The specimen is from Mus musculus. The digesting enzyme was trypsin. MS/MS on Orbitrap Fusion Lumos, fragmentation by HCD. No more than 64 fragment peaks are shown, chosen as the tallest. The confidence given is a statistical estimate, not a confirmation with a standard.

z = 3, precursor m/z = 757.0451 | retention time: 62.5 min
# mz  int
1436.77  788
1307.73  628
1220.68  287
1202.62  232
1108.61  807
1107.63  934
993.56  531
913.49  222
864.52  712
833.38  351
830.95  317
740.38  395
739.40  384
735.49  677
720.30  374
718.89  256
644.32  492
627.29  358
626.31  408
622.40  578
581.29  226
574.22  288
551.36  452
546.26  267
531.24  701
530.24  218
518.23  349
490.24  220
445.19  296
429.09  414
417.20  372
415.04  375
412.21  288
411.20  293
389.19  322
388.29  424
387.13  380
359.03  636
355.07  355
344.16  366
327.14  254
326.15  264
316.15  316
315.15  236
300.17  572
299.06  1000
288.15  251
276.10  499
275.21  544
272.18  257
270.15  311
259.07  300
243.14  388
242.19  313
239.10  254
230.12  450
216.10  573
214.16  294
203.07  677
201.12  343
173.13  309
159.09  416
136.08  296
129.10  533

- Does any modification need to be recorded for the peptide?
  Yes. To report: oxidation on M5.

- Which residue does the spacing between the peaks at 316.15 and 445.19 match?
  The gap comes to 129.04. The residue that fits is glutamate (E), residue mass 129.04.

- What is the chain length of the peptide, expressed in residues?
  The peptide is 19 residues long.

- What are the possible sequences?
  SDLEM(ox)QIESLNEELAYLKK
P(correct): 99%

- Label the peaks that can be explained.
  129.10: y1-H2O
136.08: imm Y
203.07: b2
275.21: y2
288.15: a3
316.15: b3
388.29: y3
389.19: int. M(ox)QI
417.20: a4
445.19: b4
518.23: int. LEM(ox)Q
551.36: y4
574.22: b5-H2O
622.40: y5
718.89: y12^2
720.30: b6
735.49: y6
830.95: y14-NH3^2
833.38: b7
864.52: y7
993.56: y8
1107.63: y9
1220.68: y10
1307.73: y11
1436.77: y12

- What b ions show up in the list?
  b2, b3, b4, b6 and b7.